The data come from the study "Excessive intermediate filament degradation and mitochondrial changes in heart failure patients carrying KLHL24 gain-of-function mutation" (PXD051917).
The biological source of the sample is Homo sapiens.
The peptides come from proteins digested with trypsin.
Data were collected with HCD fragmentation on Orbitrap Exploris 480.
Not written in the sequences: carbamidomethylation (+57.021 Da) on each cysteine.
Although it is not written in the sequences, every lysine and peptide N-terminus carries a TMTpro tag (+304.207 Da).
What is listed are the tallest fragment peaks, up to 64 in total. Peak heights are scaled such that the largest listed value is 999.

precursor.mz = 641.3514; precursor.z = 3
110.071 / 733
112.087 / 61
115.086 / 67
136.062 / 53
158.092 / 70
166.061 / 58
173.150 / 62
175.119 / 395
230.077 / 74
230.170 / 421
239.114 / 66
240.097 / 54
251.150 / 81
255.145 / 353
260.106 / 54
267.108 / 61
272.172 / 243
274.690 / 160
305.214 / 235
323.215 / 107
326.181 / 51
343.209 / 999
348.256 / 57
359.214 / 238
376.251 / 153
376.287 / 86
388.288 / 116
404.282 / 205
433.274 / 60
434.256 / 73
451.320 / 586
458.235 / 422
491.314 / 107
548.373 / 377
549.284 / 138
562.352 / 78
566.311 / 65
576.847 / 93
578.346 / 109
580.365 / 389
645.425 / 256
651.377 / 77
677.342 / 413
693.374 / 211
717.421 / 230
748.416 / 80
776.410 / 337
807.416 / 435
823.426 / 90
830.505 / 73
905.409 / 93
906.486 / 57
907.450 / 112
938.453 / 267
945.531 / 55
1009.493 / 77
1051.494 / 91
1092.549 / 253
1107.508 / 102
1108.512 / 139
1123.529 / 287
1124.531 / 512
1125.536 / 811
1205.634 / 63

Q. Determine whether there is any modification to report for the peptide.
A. Modifications to report: none.

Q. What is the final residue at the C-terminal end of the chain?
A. Lysine [K].

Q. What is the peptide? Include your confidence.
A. VSSDNVADLHEK, 99%

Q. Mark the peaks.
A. {"y1": 451.320, "y2": 580.365, "y3": 717.421, "y3(2+)": 359.214, "y4": 830.505, "y5": 945.531, "b1": 404.282, "b2": 491.314, "b3": 578.346, "b4": 693.374, "b5": 807.416, "b6": 906.486, "b8": 1092.549, "b9": 1205.634, "y2-H2O": 562.352, "a1": 376.287, "imm. H": 110.071, "cleaved tag": 305.214}